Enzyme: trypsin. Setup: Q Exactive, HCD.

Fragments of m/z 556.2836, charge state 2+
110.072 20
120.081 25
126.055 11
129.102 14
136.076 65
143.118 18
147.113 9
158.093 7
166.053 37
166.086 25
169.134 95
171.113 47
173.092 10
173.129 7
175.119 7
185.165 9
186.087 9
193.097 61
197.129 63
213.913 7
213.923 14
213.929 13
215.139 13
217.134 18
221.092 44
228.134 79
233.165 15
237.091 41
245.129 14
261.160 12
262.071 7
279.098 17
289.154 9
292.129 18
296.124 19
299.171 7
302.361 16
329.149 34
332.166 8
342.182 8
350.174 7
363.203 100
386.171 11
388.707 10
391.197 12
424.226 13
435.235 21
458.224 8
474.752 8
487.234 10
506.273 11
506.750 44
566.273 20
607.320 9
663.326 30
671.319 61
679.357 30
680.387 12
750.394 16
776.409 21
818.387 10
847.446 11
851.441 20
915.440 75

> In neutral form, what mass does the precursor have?
Computed: 1110.553 Da. Method: (m/z − 1.00728) × 2.

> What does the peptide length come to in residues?
Its length is 10 residues.

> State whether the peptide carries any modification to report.
Yep: oxidation on M10.

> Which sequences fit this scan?
1. VPPFPSHIAM[Oxidation], probability 0.99

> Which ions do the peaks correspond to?
ion	m/z
a2	169.13
y8	915.44
b2	197.13
y6	671.32
y9²⁺	506.75
y2	237.09
y1	166.05
int. PPFPSH	663.33
int. PFPSHI	679.36
imm F	120.08
int. PSHI	435.24
imm H	110.07
y8-CH4SO	851.44
int. PFPSH	566.27
int. PSHIA	506.27
y4	487.23
y2-CH4SO	173.09
y7	818.39
b6-H2O	607.32
y3-H2O	332.17
y8²⁺	458.22
y9-CH4SO²⁺	474.75
int. PPF	342.18
y3	350.17